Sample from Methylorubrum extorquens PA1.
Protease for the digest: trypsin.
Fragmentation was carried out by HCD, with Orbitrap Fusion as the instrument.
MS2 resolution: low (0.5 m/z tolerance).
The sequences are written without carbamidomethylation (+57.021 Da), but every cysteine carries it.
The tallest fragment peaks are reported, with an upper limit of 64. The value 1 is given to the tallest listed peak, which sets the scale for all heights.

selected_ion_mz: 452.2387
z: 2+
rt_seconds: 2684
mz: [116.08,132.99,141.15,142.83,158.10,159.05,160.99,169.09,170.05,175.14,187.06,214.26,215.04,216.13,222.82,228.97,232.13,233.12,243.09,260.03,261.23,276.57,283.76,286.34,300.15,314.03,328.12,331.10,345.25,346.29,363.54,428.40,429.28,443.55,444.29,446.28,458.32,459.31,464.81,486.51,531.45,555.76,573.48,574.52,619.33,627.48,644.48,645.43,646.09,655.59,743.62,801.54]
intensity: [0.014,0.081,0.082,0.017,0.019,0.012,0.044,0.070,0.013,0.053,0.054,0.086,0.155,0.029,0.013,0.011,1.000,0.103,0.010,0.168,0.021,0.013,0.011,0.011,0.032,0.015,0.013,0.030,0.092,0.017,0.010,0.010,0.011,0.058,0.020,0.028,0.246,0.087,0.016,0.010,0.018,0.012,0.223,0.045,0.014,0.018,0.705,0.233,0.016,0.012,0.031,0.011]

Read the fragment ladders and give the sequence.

The 2+ precursor at m/z 452.2387 corresponds to a neutral mass of 902.463 Da.

y ladder, starting at 19.018 for water plus a proton, read from the C-terminus:
y1 175.14: +156.12 = R
y3 345.25: +170.11 = a gap that may be A + V, or G + L/I (this step gives no order)
y4 458.32: +113.07 = L/I
y5 573.48: +115.16 = D
y6 644.48: +71.00 = A
y7 743.62: +99.14 = V
Last y ion to MH+: 159.85 = C(+57.02)

b ions read from the N-terminal end; the starting point is a proton (1.007):
b2 260.03: +259.02 = a gap that may be C(+57.02) + V, or K/Q + M (this step gives no order)
b3 331.10: +71.07 = A
b4 446.28: +115.18 = D

Result: CVADL[170.11]R, incomplete where a mass is shown. I and L are not distinguished.

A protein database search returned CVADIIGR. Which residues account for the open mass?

The gap of 170.11 is IG, calculated 170.106.
The peptide's calculated mass is 902.464 Da.

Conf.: near certain, 99%
Interpreted peaks:
232.13 y2+ or a2+
644.48 y6+
458.32 y4+
645.43 y6+ isotope
573.48 y5+
260.03 b2+
215.04 y2-NH3+
345.25 y3+
459.31 y4+ isotope
214.26 y2-H2O+
132.99 a1+
175.14 y1+
574.52 y5+ isotope
743.62 y7+
331.10 b3+
446.28 b4+